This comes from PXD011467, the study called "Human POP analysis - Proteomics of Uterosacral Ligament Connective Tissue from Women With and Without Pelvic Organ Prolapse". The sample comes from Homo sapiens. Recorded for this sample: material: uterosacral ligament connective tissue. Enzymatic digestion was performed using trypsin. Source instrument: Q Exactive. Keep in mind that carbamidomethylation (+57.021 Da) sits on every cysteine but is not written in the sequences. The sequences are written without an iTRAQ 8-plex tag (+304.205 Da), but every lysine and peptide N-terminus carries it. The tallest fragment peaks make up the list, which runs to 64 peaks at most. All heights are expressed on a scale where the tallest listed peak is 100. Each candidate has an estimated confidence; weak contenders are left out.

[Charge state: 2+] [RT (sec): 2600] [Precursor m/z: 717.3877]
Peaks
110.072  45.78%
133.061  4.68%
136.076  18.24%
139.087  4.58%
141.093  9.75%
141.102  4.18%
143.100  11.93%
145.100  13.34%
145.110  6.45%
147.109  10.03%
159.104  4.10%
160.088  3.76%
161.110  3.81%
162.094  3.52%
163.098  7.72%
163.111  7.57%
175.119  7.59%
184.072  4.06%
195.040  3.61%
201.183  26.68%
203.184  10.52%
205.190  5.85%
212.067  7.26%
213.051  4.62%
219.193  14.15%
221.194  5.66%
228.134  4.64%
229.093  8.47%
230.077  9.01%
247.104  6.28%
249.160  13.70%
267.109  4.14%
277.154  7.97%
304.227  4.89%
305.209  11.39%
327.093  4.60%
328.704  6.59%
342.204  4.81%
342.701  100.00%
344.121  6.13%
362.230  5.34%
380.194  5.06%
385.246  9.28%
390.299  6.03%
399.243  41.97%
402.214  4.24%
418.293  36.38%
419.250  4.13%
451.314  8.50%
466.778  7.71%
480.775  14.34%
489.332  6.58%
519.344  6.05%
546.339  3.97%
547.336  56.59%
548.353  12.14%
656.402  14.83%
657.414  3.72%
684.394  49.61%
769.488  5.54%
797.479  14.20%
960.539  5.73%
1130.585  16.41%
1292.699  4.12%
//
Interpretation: LEHLYLNNN (prob. 0.99)
Chemical formula: C57[13C]7H100N17[15N]O19
Calculated mass: 1432.7617 Da
Intensity explained: 51%
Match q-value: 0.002
Source protein: Prolargin (PRELP, P51888)
Residues: 313-321
Organism: Homo sapiens
Neutral mass: 1432.761 Da
Stretches of unproven order: L6-N7
Interpreted peaks: 110.072 immonium H | 133.061 y1 | 136.076 immonium Y | 228.134 internal LN | 229.093 y2-H2O | 230.077 y2-NH3 | 247.104 y2 | 249.160 internal LY-CO | 267.109 internal EH | 277.154 internal LY | 305.209 whole tag | 344.121 y3-NH3 | 380.194 internal EHL | 390.299 a1 | 399.243 b4^2+ | 418.293 b1 | 480.775 b5^2+ | 519.344 a2 | 547.336 b2 | 656.402 a3 | 684.394 b3 | 769.488 a4 | 797.479 b4 | 960.539 b5